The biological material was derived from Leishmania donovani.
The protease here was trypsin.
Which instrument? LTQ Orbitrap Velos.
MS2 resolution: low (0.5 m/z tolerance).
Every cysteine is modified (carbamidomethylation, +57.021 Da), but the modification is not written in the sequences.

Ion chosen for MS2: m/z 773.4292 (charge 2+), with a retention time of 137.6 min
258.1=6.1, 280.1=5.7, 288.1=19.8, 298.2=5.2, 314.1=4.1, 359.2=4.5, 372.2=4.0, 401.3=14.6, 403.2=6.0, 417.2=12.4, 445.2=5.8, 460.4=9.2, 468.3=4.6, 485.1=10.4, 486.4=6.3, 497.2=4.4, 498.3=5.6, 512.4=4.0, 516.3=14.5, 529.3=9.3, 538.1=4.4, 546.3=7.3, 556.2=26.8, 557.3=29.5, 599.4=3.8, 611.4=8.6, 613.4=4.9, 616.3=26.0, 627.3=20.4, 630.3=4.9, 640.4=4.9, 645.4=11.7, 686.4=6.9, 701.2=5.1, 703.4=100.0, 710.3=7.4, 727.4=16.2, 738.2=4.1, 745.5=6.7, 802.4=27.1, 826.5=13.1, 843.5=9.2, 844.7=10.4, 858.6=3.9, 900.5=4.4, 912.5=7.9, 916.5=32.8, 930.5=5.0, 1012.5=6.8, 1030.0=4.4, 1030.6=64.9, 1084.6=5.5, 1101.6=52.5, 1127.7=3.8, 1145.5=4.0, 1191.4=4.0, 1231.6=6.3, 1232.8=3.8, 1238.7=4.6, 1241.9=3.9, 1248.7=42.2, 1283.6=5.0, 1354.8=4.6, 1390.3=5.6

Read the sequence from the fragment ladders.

Neutral mass 1544.844 Da (precursor m/z 773.4292, 2+).

y series, reading in from the C-terminus, initial value water plus a proton (19.018):
y2 288.1: +269.1 = a gap that may be L/I + R (this step gives no order)
y3 401.3: +113.2 = L/I
y4 529.3: +128.0 = K/Q
y5 616.3: +87.0 = S
y6 703.4: +87.1 = S
y7 802.4: +99.0 = V
y8 916.5: +114.1 = N
y9 1030.6: +114.1 = N
y10 1101.6: +71.0 = A
y11 1248.7: +147.1 = F
From the last y ion to the whole peptide (MH+): 297.2 = a gap that may be C(+57.02) + H (this step gives no order)

The b ladder begins at 1.007 (a proton) and is read from the N-terminus:
b(n) 298.2: +297.2 = a gap that may be C(+57.02) + H (this step gives no order)
b(n) 445.2: +147.0 = F
b(n) 516.3: +71.1 = A
b(n) 630.3: +114.0 = N
b(n) 843.5: +213.2 = a gap that may be G + R, or N + V (this step gives no order)
b(n) 930.5: +87.0 = S
b(n) 1145.5: +215.0 = a gap that may be K/Q + S, or N + T (this step gives no order)
MH+ less water exceeds the last b ion by 382.3, corresponding to a gap of unknown composition

These singly charged ions give only part of the sequence: [gap 297.2]FANNVSS(K/Q)L[gap 269.1]. Each L may be isoleucine.

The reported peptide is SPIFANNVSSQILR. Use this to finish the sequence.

Gap 297.2 -> SPI (297.169)
Gap 269.1 -> LR (269.185)
Whole peptide: calculated 1544.831 Da, measured 1544.844.

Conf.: near certain
Marked peaks: 703.4 [y(6)] | 1030.6 [y(9)] | 1101.6 [y(10)] | 1248.7 [y(11)] | 916.5 [y(8)] | 802.4 [y(7)] | 616.3 [y(5)] | 288.1 [y(2)] | 727.4 [b(7)-17] | 401.3 [y(3)] | 516.3 [b(5)] | 826.5 [b(8)-17] | 417.2 [a(4)] | 529.3 [y(4)] | 843.5 [b(8)] | 912.5 [b(9)-18] | 686.4 [y(6)-17] | 1012.5 [y(9)-18] | 1231.6 [y(11)-17] | 445.2 [b(4)] | 498.3 [b(5)-18] | 1084.6 [y(10)-17] | 298.2 [b(3)] | 930.5 [b(9)] | 630.3 [b(6)] | 613.4 [b(6)-17] | 1354.8 [b(13)-17] | 1145.5 [b(11)] | 512.4 [y(4)-17] | 1127.7 [b(11)-18] | 599.4 [y(5)-17]